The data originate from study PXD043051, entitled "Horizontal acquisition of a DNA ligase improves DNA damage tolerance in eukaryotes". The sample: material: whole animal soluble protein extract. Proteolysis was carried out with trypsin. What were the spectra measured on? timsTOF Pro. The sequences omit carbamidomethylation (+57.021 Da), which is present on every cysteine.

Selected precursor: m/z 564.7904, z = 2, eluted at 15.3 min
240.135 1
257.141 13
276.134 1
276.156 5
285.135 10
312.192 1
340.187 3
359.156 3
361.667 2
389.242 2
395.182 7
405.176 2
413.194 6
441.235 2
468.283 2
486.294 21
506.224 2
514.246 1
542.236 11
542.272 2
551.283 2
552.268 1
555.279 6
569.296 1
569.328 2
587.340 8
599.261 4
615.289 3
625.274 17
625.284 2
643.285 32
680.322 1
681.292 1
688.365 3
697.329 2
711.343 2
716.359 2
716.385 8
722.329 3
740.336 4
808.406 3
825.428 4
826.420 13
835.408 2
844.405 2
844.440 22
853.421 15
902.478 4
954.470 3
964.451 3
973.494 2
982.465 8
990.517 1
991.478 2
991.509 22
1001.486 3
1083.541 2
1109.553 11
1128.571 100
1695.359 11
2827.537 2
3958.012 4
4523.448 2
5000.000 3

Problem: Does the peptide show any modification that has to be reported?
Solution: No, none to report.

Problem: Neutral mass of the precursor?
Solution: First m/z − 1.00728, then × 2: 1127.566 Da.

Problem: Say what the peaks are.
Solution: y2+ (276.156) | y3+ (389.242) | y4+ (486.294) | y5+ (587.340) | y6+ (716.385) | y7+ (844.440) | y8+ (991.509) | b2+ (285.135) | b3+ (413.194) | b4+ (542.236) | b5+ (643.285) | b6+ (740.336) | b7+ (853.421) | b8+ (982.465) | y4-H2O+ (468.283) | y5-H2O+ (569.328) | y8-H2O+ (973.494) | b3-H2O+ (395.182) | b5-H2O+ (625.274) | b6-H2O+ (722.329) | b6-H2O++ (361.667) | b7-H2O+ (835.408) | b8-H2O+ (964.451) | a2+ (257.141) | a5+ (615.289) | a7+ (825.428) | a8+ (954.470) | precursor+ (1128.571) | internal FQ (276.134) | internal TPL (312.192) | internal PLE (340.187) | internal QET (359.156) | internal FQE (405.176) | internal ETPL (441.235) | internal FQET (506.224)

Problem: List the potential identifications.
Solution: HFQETPLEK 99%

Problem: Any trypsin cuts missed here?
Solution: It has none.

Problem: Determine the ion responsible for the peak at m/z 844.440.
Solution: mz=844.440; ion=y7+; description=the last 7 residues (QETPLEK), charge 1+

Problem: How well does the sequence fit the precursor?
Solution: Theoretical m/z 564.7878; mass error +4.5 ppm.

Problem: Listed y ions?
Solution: y2, y3, y4, y5, y6, y7 and y8.